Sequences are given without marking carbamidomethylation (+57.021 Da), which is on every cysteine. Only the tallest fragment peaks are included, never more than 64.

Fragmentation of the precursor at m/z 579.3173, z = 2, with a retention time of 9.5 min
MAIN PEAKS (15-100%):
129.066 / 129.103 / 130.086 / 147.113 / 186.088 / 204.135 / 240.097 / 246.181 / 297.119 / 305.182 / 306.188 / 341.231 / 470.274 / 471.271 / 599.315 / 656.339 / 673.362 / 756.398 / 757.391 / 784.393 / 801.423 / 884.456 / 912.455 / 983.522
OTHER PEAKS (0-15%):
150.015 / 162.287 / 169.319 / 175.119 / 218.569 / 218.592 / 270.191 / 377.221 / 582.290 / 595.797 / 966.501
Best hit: RIAEEGQQVK
Posterior probability: 99%
Chemical formula: C48H84N16O17
Matched intensity: 73%
Backbone bonds with an ion: 8 of 9
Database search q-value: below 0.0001
Protein: PTS system glucose-specific EIIA component (crr, B4EZR8)
Species: Proteus mirabilis
Residues the ladder does not order: R1-I2
Annotated peaks:
- 129.103: y1-H2O
- 130.086: y1-NH3
- 147.113: y1
- 186.088: int GQ
- 246.181: y2
- 270.191: b2
- 341.231: b3
- 470.274: b4
- 582.290: b5-NH3
- 599.315: b5
- 656.339: b6
- 756.398: a7
- 784.393: b7
- 884.456: a8
- 912.455: b8
- 983.522: y9-H2O

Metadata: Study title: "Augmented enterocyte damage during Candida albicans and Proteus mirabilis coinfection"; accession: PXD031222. The study's record names Candida albicans and Proteus mirabilis HI4320. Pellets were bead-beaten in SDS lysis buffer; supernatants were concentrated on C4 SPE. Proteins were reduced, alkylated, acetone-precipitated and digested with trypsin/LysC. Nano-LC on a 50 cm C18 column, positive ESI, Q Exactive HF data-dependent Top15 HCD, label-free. Recorded for this sample: strain: HI4320; medium: KBM cell culture medium; treatment: none (unconditioned medium); time: 5 h. The proteins were cleaved with trypsin. Instrument used: Q Exactive HF.